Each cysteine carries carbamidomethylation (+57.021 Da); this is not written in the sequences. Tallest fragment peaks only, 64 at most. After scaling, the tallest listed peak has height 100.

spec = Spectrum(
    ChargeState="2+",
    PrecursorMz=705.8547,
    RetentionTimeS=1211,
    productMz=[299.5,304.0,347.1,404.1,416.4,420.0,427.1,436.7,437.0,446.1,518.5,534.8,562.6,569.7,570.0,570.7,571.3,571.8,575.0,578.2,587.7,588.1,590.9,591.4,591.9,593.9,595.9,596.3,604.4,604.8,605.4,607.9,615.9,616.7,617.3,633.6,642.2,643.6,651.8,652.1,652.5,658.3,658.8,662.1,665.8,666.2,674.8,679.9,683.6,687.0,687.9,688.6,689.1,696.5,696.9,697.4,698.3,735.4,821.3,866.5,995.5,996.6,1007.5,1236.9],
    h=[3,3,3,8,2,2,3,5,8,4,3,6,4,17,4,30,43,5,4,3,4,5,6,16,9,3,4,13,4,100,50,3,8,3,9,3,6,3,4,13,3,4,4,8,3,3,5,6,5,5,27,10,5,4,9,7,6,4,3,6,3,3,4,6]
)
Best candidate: SDGREIYGETKR
Confidence: 0.99
Not ruled out: none found
Modifications: none
Share of listed intensity explained: 27%
Cleavages seen: 6 of 11
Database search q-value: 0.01
Neutral mass: 1409.695 Da
Order taken from the database: S1-D2, G3-R4, G8-E9, T10-R12
Interpreted peaks: 604.8 is y10 2+, 596.3 is y10-H2O 2+ or y10-NH3 2+, 696.9 is p-H2O 2+, 404.1 is y3, 866.5 is y7, 658.3 is b6, 1007.5 is b9, 735.4 is y6-H2O, 995.5 is y8, 821.3 is b7

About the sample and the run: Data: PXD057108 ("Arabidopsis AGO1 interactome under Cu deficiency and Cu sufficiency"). The sample derives from Arabidopsis thaliana. The study searches for proteins interacting with ARGONAUTE 1 (AGO1) in Arabidopsis seedlings grown under copper deficiency or copper sufficiency. Twin-Strep-tagged AGO1 complexes from independent transgenic lines were affinity purified and identified by tandem MS, with a TST-GFP line as a control for nonspecific binding. Sample details: strain: Col-0; material: seedlings; time: 12 days growth; extract: Strep-Tactin affinity purification of TST-AGO1 complexes. The digesting enzyme was trypsin. Instrument: Orbitrap Fusion; fragmentation: CID. The fragment scans are low resolution (about ±0.5 m/z).